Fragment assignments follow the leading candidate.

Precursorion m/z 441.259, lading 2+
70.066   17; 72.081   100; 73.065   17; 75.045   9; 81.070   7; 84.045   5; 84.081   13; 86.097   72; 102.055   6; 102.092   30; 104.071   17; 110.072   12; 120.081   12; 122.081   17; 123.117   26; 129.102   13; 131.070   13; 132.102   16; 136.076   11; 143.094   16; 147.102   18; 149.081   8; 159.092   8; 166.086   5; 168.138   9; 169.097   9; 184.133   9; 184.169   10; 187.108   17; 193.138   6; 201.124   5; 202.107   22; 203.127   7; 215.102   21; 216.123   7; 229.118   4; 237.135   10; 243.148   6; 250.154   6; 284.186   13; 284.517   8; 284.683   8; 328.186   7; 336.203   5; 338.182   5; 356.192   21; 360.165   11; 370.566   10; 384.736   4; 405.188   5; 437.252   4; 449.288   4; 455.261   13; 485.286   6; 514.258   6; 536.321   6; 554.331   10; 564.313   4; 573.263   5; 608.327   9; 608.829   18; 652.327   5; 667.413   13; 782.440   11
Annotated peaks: y1 (132.102), y3 (356.192), y4 (455.261), y5 (554.331), y6 (667.413), y7 (782.440), b2 (215.102), b3 (328.186), y2-H2O (201.124), y3-H2O (338.182), y4-H2O (437.252), y5-H2O (536.321), a2 (187.108), int(DL) (229.118), int(VH) (237.135), int(VVH) (336.203), int(LVVH) (449.288), imm(V) (72.081), imm(L/I) (86.097), imm(H) (110.072)
Assignment: VDLVVHSL
Posterior probability: 0.99
PTMs: none | Formula: C40H68N10O12 | Backbone bonds with an ion: 6 of 7 | From protein: Porphobilinogen deaminase (HMBS, P08397) | Residues: 90-97 | Taxon: Homo sapiens | Measured neutral mass: 880.503 Da | Order not shown by the fragments: H6-S7

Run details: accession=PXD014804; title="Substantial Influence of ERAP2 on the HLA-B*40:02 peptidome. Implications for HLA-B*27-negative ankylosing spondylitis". Sampled organism(s): Homo sapiens. HLA class I peptides immunopurified from 1x10^9 cells with W6/32 antibody, eluted with 1% TFA, 5 kDa filtered; Reprosil C18-Aqua capillary column, 180 min 7-40% acetonitrile gradient, Q Exactive Plus data-dependent MS/MS. Sample conditions: strain: HMy2.C1R transfected with HLA-B*40:02; material: B lymphoblastoid cells; extract: HLA class I-bound peptides (W6/32 immunoaffinity, acid elution). The spectra come from peptides that were not subjected to protease digestion. Peptide fragmentation: HCD.